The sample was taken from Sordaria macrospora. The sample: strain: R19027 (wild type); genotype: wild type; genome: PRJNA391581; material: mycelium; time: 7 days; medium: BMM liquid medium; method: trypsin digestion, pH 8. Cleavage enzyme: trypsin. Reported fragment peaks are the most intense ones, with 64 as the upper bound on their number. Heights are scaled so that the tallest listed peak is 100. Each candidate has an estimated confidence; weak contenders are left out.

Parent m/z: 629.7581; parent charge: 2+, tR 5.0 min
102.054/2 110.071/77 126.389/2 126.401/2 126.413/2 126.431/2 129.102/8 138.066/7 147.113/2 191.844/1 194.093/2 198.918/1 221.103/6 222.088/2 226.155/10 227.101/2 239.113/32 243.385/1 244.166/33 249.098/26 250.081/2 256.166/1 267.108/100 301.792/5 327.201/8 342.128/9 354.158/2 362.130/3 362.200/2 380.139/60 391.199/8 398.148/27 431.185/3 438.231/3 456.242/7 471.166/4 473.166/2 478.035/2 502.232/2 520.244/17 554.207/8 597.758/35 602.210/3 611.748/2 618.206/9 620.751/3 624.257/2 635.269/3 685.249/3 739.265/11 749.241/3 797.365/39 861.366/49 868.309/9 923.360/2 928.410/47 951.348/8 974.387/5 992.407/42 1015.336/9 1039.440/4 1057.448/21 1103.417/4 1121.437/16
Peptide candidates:
1. HEMPEDEM[+15.9949]PK, probability 0.99
Modified residues: oxidation on M8; Chemical formula: C51H79N13O20S2; Matched intensity: 90%; Protein match: Glutamate decarboxylase (SMACR_12755, A0A8S8ZNC3); Order not fixed by the main ion series: P4-E5
Fragment ions:
102.054/2[Imm-E] 110.071/77[Imm-H] 126.389/2[unassigned] 126.401/2[unassigned] 126.413/2[unassigned] 126.431/2[unassigned] 129.102/8[y(1)-H2O] 138.066/7[unassigned] 147.113/2[y(1)] 191.844/1[unassigned] 194.093/2[unassigned] 198.918/1[unassigned] 221.103/6[unassigned] 222.088/2[unassigned] 226.155/10[y(2)-H2O] 227.101/2[internal PE] 239.113/32[a(2)] 243.385/1[unassigned] 244.166/33[y(2)] 249.098/26[b(2)-H2O] 250.081/2[unassigned] 256.166/1[unassigned] 267.108/100[b(2)] 301.792/5[unassigned] 327.201/8[y(3)-CH4SO] 342.128/9[internal PED] 354.158/2[unassigned] 362.130/3[unassigned] 362.200/2[unassigned] 380.139/60[b(3)-H2O] 391.199/8[y(3)] 398.148/27[b(3)] 431.185/3[y(7)²⁺] 438.231/3[unassigned] 456.242/7[y(4)-CH4SO] 471.166/4[unassigned] 473.166/2[internal MPED] 478.035/2[unassigned] 502.232/2[y(4)-H2O] 520.244/17[y(4)] 554.207/8[unassigned] 597.758/35[p-CH4SO²⁺] 602.210/3[unassigned] 611.748/2[unassigned] 618.206/9[internal PEDEM[+15.9949]] 620.751/3[p-H2O²⁺] 624.257/2[unassigned] 635.269/3[y(5)] 685.249/3[unassigned] 739.265/11[b(6)] 749.241/3[unassigned] 797.365/39[y(7)-CH4SO] 861.366/49[y(7)] 868.309/9[b(7)] 923.360/2[unassigned] 928.410/47[y(8)-CH4SO] 951.348/8[b(8)-CH4SO] 974.387/5[y(8)-H2O] 992.407/42[y(8)] 1015.336/9[b(8)] 1039.440/4[unassigned] 1057.448/21[y(9)-CH4SO] 1103.417/4[unassigned] 1121.437/16[y(9)]